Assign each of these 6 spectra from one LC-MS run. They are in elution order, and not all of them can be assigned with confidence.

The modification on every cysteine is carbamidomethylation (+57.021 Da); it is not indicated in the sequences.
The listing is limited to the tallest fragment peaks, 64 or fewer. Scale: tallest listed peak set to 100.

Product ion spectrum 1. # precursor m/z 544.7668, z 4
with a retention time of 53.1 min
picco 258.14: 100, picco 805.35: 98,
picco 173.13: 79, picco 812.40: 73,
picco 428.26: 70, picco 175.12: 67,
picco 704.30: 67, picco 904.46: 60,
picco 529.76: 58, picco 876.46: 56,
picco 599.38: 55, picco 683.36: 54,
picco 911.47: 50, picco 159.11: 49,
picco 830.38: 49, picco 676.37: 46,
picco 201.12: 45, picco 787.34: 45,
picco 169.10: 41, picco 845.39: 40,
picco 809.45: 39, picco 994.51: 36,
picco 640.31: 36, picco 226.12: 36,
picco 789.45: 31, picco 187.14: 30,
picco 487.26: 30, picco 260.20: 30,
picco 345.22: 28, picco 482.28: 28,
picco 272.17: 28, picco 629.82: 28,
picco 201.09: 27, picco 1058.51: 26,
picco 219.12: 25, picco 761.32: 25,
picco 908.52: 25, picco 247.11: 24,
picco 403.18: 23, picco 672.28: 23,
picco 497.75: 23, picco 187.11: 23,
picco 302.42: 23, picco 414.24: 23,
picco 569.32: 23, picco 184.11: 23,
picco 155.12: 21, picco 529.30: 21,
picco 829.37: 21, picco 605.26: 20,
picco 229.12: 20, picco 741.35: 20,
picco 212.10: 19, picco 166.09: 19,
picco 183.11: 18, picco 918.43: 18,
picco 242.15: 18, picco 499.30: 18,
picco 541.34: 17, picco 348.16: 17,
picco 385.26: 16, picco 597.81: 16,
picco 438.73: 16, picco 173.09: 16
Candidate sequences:
- M[Oxidation]RPSTDTITVM[Oxidation]VENSHGLR: 99%
Calculated monoisotopic mass: 2175.0412 Da; Intensity explained: 37%; Precursor neutral mass: 2175.038 Da
What each peak is:
ion	m/z
y1	175.12
y3	345.22
internal TVM[Oxidation]	348.16
b7 2+	403.18
y4	482.28
y9-CH4SO 2+	497.75
y9 2+	529.76
y5	569.32
y11-CH4SO 2+	597.81
y11 2+	629.82
b6-CH4SO	640.31
y6	683.36
b6	704.30
b7-CH4SO	741.35
b7-H2O	787.34
b7	805.35
y7	812.40
y8	911.47
b8	918.43
y9-CH4SO	994.51
y9	1058.51

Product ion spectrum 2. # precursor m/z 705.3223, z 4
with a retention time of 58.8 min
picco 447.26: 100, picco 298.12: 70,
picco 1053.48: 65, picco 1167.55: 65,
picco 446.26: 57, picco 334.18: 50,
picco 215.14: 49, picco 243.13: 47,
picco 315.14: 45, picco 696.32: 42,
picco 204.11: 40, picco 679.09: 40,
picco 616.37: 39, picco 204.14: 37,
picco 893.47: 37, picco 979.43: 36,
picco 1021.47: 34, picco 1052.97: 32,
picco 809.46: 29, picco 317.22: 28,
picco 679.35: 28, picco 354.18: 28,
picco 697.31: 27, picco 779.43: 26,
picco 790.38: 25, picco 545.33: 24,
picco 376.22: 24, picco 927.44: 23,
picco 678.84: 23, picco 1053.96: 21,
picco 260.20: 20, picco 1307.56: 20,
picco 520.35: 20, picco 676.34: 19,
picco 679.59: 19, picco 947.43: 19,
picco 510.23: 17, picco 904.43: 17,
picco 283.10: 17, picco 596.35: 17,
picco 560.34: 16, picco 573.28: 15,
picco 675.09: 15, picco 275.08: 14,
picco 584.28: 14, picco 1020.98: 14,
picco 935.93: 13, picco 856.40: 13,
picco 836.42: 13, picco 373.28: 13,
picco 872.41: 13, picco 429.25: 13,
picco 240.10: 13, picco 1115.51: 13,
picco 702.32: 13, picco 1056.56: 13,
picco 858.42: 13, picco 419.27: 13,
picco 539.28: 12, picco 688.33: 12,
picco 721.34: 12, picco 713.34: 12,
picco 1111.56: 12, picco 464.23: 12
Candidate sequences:
- WQQGNVFSCSVM[Oxidation]HEALHNHYTQK picked at isotope +1: 90%
Calculated monoisotopic mass: 2816.2548 Da; Intensity explained: 25%; Precursor neutral mass: 2817.260 Da (M+1 peak)
What each peak is:
ion	m/z
b2-NH3	298.12
b2	315.14
internal VFS	334.18
y3	376.22
y7 2+	464.23
y4	539.28
y5	676.34
y17 3+	702.32
b6	713.34
y6	790.38
y7	927.44
y15 2+	935.93
b8	947.43
y16 2+	979.43
y17 2+	1052.97
y9	1111.56

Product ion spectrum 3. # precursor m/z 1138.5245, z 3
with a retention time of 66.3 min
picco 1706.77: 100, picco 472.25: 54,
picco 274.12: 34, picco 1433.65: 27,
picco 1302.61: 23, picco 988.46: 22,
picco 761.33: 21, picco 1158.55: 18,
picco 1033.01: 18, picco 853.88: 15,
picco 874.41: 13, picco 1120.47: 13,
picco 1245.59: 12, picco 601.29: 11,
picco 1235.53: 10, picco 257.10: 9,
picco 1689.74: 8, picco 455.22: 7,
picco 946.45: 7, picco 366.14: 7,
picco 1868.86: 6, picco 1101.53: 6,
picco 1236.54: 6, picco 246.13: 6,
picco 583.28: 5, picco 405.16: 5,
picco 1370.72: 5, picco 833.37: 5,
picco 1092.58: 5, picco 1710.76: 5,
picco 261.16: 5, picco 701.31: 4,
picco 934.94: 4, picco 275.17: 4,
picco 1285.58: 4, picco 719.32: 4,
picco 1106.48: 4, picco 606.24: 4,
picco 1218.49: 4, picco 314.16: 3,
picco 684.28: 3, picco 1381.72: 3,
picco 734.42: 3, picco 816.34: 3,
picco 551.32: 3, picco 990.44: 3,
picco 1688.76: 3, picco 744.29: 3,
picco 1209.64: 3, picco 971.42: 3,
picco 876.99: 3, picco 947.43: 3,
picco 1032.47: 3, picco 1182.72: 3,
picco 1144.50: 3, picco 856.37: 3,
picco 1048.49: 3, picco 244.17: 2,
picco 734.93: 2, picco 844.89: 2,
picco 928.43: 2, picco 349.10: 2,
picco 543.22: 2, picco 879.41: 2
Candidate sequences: unassigned
Precursor neutral mass: 3412.552 Da

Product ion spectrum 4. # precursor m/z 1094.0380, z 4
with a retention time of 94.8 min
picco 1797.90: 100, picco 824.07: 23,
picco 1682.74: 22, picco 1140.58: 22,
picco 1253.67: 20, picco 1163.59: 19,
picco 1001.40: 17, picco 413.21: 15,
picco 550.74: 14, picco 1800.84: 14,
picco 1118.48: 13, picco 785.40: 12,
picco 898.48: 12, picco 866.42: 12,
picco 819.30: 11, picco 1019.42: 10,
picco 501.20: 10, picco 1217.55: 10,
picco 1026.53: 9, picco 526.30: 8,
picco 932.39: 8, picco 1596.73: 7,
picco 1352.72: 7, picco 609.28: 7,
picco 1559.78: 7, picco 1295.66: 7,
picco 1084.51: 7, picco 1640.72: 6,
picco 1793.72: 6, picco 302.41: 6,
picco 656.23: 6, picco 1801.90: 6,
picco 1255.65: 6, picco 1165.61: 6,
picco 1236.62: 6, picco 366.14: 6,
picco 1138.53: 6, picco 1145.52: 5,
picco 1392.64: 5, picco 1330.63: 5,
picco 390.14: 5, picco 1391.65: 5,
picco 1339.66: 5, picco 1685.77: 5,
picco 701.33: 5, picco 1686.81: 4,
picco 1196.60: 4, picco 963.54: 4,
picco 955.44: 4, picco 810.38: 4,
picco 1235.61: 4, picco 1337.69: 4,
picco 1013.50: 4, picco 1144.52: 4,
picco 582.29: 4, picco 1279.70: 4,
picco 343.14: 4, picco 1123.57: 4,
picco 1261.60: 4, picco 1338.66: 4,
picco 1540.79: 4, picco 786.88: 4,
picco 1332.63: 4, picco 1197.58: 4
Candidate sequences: no peptide assigned
Precursor neutral mass: 4372.123 Da

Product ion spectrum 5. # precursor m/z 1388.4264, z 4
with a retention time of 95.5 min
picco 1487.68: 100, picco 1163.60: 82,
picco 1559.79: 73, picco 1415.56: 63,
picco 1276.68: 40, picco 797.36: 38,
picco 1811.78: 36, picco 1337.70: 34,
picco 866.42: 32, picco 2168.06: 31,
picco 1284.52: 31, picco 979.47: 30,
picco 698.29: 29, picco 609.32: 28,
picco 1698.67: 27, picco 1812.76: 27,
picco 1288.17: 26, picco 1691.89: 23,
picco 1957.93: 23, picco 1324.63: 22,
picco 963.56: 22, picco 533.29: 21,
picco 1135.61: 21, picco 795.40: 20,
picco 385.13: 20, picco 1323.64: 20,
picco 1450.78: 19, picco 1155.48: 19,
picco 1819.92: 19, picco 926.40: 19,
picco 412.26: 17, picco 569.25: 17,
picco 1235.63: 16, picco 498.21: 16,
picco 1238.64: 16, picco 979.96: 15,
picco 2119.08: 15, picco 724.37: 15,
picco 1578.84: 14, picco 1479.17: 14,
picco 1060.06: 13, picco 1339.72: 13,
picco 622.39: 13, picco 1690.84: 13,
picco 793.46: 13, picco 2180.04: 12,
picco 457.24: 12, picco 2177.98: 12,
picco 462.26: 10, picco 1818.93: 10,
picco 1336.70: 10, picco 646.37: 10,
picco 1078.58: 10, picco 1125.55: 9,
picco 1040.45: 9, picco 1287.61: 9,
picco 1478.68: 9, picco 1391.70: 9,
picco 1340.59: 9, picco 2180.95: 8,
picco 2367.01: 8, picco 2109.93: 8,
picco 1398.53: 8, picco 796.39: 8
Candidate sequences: unidentified
Precursor neutral mass: 5549.676 Da

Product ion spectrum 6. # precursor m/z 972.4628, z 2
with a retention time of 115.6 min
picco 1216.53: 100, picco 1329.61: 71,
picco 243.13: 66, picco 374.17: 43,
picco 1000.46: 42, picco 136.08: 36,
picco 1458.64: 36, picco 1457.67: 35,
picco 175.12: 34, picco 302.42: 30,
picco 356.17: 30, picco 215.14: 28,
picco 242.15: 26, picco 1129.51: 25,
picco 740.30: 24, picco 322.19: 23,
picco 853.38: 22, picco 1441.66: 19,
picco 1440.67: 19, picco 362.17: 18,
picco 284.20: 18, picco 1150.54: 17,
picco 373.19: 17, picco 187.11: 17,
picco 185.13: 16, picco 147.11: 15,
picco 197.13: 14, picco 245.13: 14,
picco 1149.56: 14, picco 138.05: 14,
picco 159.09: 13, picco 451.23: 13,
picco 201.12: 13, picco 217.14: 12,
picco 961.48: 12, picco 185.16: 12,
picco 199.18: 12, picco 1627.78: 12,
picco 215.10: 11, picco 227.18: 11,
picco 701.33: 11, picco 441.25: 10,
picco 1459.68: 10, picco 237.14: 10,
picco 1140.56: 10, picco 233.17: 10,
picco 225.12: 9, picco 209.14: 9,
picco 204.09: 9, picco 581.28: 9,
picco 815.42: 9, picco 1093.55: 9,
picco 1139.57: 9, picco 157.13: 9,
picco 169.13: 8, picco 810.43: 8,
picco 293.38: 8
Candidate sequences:
- ELMLQLSEFLCEEFR: 99%
Calculated monoisotopic mass: 1942.9169 Da; Intensity explained: 58%; Protein: Carboxypeptidase N catalytic chain (CPN1, P15169); Precursor neutral mass: 1942.911 Da
What each peak is:
ion	m/z
y1	175.12
internal LS	201.12
a2	215.14
internal LM-CO	217.14
b2-H2O	225.12
internal LQ	242.15
b2	243.13
internal LM	245.13
y2	322.19
b3-H2O	356.17
internal MLQ	373.19
b3	374.17
y3	451.23
y5	740.30
b7	815.42
y6	853.38
y7	1000.46
y8	1129.51
y9	1216.53
y10	1329.61
y11-NH3	1440.67
y11	1457.67

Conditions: Taxonomy: Homo sapiens. Digestion was done with trypsin. Acquired on Q Exactive HF.